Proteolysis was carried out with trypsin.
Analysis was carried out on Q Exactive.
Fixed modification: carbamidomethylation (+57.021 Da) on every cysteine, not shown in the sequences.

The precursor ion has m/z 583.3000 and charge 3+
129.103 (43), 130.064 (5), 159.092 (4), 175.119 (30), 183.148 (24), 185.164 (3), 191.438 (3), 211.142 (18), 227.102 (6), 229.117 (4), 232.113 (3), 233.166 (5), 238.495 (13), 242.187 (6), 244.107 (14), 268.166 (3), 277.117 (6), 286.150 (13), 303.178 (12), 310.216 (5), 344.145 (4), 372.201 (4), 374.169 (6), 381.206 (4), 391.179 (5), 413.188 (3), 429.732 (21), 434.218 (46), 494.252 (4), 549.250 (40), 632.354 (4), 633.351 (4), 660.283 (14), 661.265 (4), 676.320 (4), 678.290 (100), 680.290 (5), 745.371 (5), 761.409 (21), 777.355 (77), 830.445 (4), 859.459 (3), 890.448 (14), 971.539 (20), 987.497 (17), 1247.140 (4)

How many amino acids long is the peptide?
14 amino acid residues.

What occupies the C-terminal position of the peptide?
R, arginine.

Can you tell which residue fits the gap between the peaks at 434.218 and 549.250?
Difference 115.032, in line with aspartate (D) (residue mass 115.027).

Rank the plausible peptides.
* IKGWFEPLVEDMQR (confident, 98%)

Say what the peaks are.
{"678.29": "y(5)", "777.36": "y(6)", "434.22": "y(3)", "549.25": "y(4)", "175.12": "y(1)", "429.73": "b(7)^2", "761.41": "b(6)", "971.54": "b(8)", "987.50": "y(8)", "660.28": "y(5)-H2O", "244.11": "internal GW", "890.45": "y(7)", "286.15": "y(2)-NH3", "303.18": "y(2)", "374.17": "internal FEP", "227.10": "internal EP", "242.19": "b(2)", "391.18": "internal GWF", "310.22": "internal PLV", "159.09": "W immonium", "344.15": "internal VED", "632.35": "b(5)", "381.21": "b(6)^2", "372.20": "b(6)-H2O^2", "494.25": "y(8)^2", "229.12": "internal VE", "661.27": "y(5)-NH3"}

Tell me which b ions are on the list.
b2, b5, b6, b7 and b8.